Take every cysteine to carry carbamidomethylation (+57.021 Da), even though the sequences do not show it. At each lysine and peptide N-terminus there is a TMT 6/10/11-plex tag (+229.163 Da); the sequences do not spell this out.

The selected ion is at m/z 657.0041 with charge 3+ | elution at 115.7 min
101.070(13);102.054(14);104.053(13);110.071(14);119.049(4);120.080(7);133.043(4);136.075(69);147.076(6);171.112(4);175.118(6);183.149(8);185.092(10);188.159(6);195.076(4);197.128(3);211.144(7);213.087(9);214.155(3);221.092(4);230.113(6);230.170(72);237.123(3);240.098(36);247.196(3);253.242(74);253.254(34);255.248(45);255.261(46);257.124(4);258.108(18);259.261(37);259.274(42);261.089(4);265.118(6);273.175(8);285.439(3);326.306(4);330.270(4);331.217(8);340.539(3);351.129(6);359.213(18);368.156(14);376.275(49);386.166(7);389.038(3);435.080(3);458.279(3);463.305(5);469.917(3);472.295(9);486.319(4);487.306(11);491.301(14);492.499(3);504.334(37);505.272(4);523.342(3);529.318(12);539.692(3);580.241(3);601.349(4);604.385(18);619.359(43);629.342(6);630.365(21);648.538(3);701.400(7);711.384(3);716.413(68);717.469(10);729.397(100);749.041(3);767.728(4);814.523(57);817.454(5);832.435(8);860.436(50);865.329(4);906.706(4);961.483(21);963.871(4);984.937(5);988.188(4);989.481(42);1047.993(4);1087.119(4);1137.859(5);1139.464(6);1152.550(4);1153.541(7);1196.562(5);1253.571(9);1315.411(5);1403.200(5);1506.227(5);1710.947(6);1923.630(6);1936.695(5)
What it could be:
1. ELGEAMEYTPDQK (99%)
Formula: C80[13C]8H139N17[15N]2O29S
Calculated monoisotopic mass: 1967.9916 Da
Precursor mass error: -0.6 ppm
Share of listed intensity explained: 50%
Cleavages seen: 11 of 12
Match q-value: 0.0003
Source protein: Large ribosomal subunit protein bL32m (MGAL_10B013821, A0A8B6ERA7)
Position in protein: 130-142
Order not fixed by the main ion series: E4-A5
Explained peaks:
101.070,Imm-Q
102.054,Imm-E
104.053,Imm-M
136.075,Imm-Y
230.170,whole tag
240.098,int(GEA-H2O)
258.108,int(GEA)
331.217,a1
359.213,b1
376.275,y1
472.295,b2
487.306,y2-NH3
504.334,y2
529.318,b3
601.349,y3-H2O
619.359,y3
701.400,a5
711.384,b5-H2O
716.413,y4
729.397,b5
817.454,y5
860.436,b6
961.483,a7
989.481,b7
1152.550,b8

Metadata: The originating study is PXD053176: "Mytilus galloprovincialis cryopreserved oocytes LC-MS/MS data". Sample species: Mytilus galloprovincialis. The sample: material: oocytes; multiplexed conditions: seawater control, DMSO 1.5 M, ethylene glycol 1.5 M, each cryoprotectant with flash freezing or monitored slow freezing; fraction: 3. Proteins were cut into peptides with trypsin. The measurements were made on LTQ Orbitrap Elite.